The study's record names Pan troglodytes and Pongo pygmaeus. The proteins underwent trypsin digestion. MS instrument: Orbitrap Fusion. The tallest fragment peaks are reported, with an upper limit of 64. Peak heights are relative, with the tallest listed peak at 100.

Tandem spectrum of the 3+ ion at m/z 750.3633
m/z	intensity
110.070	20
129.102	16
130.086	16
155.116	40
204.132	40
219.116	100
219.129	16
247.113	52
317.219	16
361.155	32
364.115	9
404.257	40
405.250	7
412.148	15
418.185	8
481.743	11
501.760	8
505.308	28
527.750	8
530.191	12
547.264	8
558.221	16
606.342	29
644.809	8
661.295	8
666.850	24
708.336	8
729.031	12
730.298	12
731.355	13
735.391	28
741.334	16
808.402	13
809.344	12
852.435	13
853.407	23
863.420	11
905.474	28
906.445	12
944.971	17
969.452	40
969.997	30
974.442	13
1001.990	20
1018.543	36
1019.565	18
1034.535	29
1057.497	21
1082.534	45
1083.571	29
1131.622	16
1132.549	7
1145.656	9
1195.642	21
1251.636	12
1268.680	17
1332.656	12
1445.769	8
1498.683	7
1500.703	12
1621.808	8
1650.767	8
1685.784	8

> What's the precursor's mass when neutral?
2248.068 Da, where the mass equals 3 times (m/z − 1.00728).

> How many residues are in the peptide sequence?
Its length is 20 residues.

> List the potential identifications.
M(ox)VNGQEELHIISM(ox)ETTSIGK (confidence 0.99)

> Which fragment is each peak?
110.07: imm(H)
129.10: y1-H2O
130.09: y1-NH3
204.13: y2
219.12: a2
247.11: b2
317.22: y3
361.16: b3
364.12: internal SM(ox)E
404.26: y4
505.31: y5
606.34: y6
666.85: y12++
729.03: precursor-CH4SO+++
735.39: y7
852.44: y15++
853.41: b8-CH4SO
944.97: y17++
969.45: y9
970.00: y18-CH4SO++
1001.99: y18++
1018.54: y10-CH4SO
1082.53: y10
1131.62: y11-CH4SO
1195.64: y11
1268.68: y12-CH4SO
1445.77: y13

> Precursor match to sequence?
The theoretical value, m/z 750.3645, yields a relative error of -1.5 ppm.

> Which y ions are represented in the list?
y2, y3, y4, y5, y6, y7, y9, y10, y11, y12, y13, y15, y17 and y18.

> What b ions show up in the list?
b2 and b3.

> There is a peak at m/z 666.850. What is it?
Identity of m/z 666.850: y12++ - the last 12 residues (HIISMETTSIGK), charge 2+.